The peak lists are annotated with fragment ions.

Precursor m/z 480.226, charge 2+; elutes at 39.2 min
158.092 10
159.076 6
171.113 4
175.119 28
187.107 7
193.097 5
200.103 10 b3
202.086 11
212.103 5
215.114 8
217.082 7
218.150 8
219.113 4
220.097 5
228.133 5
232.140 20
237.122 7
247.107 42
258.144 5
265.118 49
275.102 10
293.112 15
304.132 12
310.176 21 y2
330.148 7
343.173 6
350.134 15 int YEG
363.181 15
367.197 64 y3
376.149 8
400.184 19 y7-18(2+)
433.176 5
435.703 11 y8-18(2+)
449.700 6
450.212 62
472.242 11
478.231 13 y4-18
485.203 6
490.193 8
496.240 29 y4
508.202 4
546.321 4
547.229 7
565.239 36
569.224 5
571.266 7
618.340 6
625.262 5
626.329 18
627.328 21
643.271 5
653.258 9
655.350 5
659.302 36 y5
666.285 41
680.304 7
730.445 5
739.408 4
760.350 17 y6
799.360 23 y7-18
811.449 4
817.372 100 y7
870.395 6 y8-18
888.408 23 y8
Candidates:
  AAGTYEGYK	99%
PTMs: none
Calculated mass: 958.4396 Da
Protein: Cytochrome c family protein (SPO0130, Q5LWT7)
Protein positions: 64-72
Organism: Ruegeria pomeroyi
Measured neutral mass: 958.437 Da
Another precursor seems to contribute: EYTDSMGR (2+, m/z 479.70): y1 175.119, y2 232.140, b2 293.112, y3 363.181, y4 450.212, y5 565.239, y6 666.285

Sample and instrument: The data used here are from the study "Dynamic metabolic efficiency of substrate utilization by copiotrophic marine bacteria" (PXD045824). Species in the dataset: Alteromonas macleodii and Ruegeria pomeroyi DSS-3. Conditions of this sample: strain: DSS-3; material: cells; medium: acetate. Protein cleavage by trypsin. MS/MS acquired on Orbitrap Fusion.